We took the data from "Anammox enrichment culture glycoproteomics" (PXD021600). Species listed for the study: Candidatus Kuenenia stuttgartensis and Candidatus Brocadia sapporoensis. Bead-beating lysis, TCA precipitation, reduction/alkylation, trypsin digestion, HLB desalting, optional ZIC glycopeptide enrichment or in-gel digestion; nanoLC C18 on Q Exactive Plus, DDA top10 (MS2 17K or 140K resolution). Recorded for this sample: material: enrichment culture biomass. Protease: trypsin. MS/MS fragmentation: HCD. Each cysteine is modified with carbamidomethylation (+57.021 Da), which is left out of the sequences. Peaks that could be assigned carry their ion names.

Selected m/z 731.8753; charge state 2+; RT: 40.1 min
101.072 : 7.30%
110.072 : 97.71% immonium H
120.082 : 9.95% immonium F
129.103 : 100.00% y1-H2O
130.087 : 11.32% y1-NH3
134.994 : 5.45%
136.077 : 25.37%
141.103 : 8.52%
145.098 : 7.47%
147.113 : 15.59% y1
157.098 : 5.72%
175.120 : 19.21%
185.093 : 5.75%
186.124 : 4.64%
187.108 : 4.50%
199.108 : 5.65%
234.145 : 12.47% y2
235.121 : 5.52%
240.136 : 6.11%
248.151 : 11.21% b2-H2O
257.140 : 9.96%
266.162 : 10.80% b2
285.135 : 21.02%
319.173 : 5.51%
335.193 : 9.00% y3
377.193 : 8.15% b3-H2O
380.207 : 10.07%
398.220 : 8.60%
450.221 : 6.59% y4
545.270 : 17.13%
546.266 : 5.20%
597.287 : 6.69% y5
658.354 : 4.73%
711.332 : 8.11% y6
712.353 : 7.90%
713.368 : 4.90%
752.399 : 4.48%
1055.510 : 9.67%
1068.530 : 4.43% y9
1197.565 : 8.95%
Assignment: HKEMLLNFDTSK
P(correct): 0.99
Precursor error: +5.1 ppm; Bonds covered: 8 of 11; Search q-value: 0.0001; Protein match: Uncharacterized protein (KsCSTR_42190, Q1PXG4); Protein positions: 47-58; Precursor neutral mass: 1461.736 Da